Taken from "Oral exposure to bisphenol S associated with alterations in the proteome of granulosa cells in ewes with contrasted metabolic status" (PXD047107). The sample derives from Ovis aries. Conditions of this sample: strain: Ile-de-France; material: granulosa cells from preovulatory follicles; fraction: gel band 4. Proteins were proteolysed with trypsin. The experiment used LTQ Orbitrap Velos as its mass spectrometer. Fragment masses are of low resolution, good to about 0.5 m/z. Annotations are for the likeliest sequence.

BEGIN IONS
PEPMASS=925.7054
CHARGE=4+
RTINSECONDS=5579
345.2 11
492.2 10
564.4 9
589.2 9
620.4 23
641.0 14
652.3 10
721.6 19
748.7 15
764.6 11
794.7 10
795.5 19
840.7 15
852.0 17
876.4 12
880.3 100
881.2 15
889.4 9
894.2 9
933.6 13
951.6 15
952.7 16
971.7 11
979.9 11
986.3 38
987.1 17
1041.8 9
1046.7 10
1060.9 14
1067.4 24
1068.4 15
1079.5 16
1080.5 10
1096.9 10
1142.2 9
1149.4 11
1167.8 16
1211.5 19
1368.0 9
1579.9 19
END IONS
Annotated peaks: 721.6 -> y12^2+; 880.3 -> y15^2+ +GLF; 986.3 -> y17^2+ +LV; 1067.4 -> y18^2+ +Y; 1167.8 -> y20^2+ +EA; 1211.5 -> y21^2+ +S; 1060.9 -> y28^3+; 620.4 -> b6; 951.6 -> b9 +M(+15.99)AL; 1079.5 -> b10 +Q; 971.7 -> b18^2+; 345.2 -> b3-H2O; 933.6 -> b9-H2O; 1080.5 -> b10 isotope
Candidate peptides:
1. FQSSAVM(+15.99)ALQEASEAYLVGLFEDTNLC(+71.04)AIHAKR - 0.30
2. anything else - 0.70
Measured neutral mass: 3698.792 Da